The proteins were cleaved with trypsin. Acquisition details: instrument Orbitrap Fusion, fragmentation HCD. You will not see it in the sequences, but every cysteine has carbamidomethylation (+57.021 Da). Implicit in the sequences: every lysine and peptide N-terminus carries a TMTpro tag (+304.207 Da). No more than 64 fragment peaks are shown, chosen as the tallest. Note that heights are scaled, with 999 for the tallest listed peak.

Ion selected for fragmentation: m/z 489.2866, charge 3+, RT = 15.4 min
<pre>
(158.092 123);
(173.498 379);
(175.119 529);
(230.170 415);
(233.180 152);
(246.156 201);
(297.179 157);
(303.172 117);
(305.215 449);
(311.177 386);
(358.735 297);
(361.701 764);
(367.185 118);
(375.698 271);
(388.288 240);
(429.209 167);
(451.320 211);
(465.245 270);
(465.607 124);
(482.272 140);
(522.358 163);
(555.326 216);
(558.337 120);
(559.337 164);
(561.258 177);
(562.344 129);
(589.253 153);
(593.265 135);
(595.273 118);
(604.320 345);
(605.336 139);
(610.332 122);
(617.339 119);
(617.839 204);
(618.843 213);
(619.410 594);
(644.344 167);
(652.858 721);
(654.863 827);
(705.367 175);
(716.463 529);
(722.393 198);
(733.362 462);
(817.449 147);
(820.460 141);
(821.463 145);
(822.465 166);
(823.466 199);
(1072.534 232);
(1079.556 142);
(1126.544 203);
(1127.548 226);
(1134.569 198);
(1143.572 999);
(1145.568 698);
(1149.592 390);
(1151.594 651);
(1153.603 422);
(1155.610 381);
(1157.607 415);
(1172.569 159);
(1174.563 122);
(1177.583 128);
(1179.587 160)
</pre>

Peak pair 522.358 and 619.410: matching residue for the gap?
The observed gap, 97.052, agrees with the residue mass of proline (P), 97.053.

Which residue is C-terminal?
Alanine, symbol A.

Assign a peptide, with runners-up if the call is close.
CREPPKA (confidence 95%)

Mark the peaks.
y2 at 522.36, y3 at 619.41, y4 at 716.46, y4²⁺ at 358.74, b1 at 465.25, b2²⁺ at 311.18, b3²⁺ at 375.70, b2-NH3 at 604.32, b3-NH3 at 733.36, b3-NH3²⁺ at 367.19, a3 at 722.39, cleaved tag at 305.22

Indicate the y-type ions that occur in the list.
y2, y3 and y4.

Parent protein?
Probable proton-coupled zinc antiporter SLC30A3 (Slc30a3, Q6QIX3), residues 382 to 388.

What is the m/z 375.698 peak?
m/z 375.698 is due to b3²⁺, that is, the first 3 residues (CRE), charge 2+.